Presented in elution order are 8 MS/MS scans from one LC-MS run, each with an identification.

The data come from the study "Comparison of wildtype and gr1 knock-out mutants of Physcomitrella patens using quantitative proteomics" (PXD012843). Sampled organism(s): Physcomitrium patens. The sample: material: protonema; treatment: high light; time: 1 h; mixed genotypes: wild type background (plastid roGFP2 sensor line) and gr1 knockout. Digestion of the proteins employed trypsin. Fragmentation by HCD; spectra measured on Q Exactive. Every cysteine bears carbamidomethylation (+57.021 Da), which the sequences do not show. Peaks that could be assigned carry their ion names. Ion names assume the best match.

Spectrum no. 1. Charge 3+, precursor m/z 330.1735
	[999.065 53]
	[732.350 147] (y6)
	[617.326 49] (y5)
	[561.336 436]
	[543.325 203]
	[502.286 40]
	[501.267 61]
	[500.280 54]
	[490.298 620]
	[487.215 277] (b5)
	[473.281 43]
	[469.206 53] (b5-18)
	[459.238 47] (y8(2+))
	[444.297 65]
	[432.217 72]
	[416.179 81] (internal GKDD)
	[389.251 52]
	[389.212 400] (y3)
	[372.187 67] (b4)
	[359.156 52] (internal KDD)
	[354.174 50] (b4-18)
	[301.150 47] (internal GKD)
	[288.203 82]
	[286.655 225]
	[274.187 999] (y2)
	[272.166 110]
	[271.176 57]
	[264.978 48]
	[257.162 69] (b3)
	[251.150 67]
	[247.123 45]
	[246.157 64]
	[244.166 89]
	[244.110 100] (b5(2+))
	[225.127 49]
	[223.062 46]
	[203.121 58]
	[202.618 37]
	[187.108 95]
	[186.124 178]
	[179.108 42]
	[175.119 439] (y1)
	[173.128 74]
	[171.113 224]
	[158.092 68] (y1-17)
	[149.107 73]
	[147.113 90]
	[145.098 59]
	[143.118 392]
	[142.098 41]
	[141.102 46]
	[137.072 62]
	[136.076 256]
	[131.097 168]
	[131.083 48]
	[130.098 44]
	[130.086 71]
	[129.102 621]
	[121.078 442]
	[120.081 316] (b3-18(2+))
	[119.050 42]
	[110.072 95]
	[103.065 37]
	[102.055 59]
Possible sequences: {"AGKDDIDVR": 0.99}
Protein: Ferredoxin--nitrite reductase, chloroplastic (Nii1;2, Q4LEX0); Residues whose order the peaks leave open: G2-K3

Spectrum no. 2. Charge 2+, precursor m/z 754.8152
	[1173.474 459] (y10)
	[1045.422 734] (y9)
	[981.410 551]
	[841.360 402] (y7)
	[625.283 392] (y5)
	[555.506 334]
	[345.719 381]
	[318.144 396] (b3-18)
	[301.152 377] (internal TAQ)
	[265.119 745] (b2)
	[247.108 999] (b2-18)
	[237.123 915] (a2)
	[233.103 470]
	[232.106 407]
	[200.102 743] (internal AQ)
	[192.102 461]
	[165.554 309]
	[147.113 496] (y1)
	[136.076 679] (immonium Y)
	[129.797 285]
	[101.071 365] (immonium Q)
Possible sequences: {"YTAQGM(ox)SEEDAYK": 0.99}
Protein: Ketol-acid reductoisomerase, chloroplastic (LOC112296085, A9TQQ1); Residues whose order the peaks leave open: Y1-T2, G5-M6, S7-E8, E9-Y12

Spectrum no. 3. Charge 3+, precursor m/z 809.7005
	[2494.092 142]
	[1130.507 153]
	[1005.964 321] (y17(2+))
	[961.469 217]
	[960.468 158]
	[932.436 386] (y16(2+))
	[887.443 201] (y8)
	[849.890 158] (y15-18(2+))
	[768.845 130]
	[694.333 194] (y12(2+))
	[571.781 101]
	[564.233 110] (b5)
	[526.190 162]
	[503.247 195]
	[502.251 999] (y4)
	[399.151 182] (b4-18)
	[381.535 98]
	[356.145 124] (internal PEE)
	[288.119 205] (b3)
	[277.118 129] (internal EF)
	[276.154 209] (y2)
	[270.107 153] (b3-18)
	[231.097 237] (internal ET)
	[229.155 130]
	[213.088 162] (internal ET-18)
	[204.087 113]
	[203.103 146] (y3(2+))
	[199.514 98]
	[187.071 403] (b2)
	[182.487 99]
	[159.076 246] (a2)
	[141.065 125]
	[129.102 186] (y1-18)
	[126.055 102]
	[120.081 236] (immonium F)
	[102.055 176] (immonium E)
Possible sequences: {"GETEFFEAEKENEGNTLPEEK": 0.90}
Protein: 60S ribosomal protein L6 (LOC112279213, A9RUW5); Residues whose order the peaks leave open: G1-E2, F6-E9, K10-E13, G14-L17, E20-K21

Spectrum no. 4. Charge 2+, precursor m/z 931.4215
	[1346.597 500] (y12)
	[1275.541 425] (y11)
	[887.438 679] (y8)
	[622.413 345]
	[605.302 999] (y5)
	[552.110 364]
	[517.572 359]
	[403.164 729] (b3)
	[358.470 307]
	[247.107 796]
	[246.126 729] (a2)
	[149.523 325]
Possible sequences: {"CIEIACNNPANPGEFR": 0.90}
Protein: NAD-dependent epimerase/dehydratase domain-containing protein (LOC112287615, A0A2K1JYE5); Residues whose order the peaks leave open: C1-E3, C6-N8, P9-N11, P12-R16

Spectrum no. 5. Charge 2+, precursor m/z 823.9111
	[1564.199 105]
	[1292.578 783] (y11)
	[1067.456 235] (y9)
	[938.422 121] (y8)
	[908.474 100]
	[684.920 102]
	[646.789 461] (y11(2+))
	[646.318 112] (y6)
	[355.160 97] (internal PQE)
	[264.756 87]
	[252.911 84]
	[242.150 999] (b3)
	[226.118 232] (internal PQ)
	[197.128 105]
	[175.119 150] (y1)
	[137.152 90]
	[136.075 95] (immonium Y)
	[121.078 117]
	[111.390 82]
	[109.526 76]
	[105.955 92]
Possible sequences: {"GALLPQEEYADDVAR": 0.90}
Residues whose order the peaks leave open: G1-L3, P5-Q6, E8-Y9, A10-A14

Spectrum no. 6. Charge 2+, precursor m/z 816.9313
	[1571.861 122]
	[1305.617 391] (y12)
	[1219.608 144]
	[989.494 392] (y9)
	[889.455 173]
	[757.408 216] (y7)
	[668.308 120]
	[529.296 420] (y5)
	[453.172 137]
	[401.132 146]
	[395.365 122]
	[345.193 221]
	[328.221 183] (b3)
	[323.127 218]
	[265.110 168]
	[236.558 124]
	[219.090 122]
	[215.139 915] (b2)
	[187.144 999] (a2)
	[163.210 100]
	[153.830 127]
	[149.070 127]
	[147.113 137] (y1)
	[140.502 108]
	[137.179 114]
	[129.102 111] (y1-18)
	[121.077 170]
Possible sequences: {"TILSTQTMDLPEGVK": 0.90}
Protein: Large ribosomal subunit protein uL6 alpha-beta domain-containing protein (LOC112278501, A9T4Q4); Residues whose order the peaks leave open: T1-I2, S4-Q6, T7-M8, D9-L10, P11-V14

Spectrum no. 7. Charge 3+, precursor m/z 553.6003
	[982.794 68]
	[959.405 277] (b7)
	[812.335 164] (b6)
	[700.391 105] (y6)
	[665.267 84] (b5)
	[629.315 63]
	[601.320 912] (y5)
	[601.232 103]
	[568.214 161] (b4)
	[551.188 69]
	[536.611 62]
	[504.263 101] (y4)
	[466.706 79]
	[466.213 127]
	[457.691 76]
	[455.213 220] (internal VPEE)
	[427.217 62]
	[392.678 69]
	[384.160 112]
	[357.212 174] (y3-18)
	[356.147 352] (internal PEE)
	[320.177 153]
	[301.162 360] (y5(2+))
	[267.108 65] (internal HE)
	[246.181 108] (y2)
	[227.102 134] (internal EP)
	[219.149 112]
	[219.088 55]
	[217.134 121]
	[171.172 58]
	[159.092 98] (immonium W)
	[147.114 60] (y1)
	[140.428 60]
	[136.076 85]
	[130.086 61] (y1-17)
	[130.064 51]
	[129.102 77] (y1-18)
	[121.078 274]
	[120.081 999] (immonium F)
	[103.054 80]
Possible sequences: {"WDHEPFFVPEEVK": 0.99}
Protein: transketolase (LOC112282252, A0A2K1KHY8); Residues whose order the peaks leave open: W1-E4

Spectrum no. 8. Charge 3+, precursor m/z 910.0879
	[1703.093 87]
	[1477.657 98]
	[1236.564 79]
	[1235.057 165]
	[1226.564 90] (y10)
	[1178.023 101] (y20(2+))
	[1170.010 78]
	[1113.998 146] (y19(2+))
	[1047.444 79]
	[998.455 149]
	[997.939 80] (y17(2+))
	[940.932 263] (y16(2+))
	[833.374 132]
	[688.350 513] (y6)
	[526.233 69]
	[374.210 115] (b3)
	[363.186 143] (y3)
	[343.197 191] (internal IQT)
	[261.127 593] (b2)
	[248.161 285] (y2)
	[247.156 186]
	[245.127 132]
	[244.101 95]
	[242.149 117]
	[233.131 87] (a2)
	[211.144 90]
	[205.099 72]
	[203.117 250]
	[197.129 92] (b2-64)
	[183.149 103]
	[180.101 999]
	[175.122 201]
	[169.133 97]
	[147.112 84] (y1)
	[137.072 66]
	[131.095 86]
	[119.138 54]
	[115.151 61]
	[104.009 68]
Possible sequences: {"LM(ox)IQTMNPADENKFEFDPLDDTK": 0.90}
Protein: Catalase (LOC112275088, A9U1M6); Residues whose order the peaks leave open: L1-M2, T5-M6, P8-K13, F14-D17, P18-D20